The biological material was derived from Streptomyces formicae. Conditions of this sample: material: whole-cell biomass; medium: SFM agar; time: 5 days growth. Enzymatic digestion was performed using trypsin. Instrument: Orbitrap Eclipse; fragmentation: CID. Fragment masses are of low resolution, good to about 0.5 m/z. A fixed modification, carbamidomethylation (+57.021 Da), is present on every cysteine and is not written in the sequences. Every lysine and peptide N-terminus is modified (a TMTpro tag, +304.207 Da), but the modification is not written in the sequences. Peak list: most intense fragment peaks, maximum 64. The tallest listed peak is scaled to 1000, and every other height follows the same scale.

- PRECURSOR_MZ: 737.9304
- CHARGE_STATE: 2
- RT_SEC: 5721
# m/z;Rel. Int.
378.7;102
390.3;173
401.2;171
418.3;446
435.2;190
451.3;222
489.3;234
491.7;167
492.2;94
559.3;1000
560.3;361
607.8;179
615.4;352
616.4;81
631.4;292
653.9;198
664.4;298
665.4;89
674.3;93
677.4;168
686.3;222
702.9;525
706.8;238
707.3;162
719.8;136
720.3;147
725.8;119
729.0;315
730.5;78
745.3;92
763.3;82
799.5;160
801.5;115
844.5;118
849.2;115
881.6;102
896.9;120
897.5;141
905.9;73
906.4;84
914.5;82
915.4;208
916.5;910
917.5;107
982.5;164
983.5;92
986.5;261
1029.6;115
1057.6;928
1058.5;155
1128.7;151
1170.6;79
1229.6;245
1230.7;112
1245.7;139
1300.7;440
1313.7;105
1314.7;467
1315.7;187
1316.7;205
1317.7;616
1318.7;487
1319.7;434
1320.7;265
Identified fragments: 390.3 [a1] | 418.3 [b1] | 489.3 [b2] | 559.3 [y5] | 631.4 [b4] | 674.3 [y6] | 729.0 [p-H2O++] | 730.5 [b5] | 745.3 [y7] | 801.5 [b6] | 844.5 [y8] | 897.5 [y9-H2O] | 915.4 [y9] | 916.5 [b7] | 917.5 [b7 isotope] | 986.5 [y10] | 1029.6 [b8] | 1057.6 [y11] | 1058.5 [y11 isotope] | 1128.7 [b9] | 1300.7 [b11]
Peptide call: IAAAVADLVGDR, 0.99
Mods: only the fixed ones
Molecular formula: C58[13C]7H112N16[15N]2O20
Error: -0.9 ppm
Bond coverage: 10 of 11
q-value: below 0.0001
Taxon: Streptomyces formicae
Residues the ladder does not order: G10-D11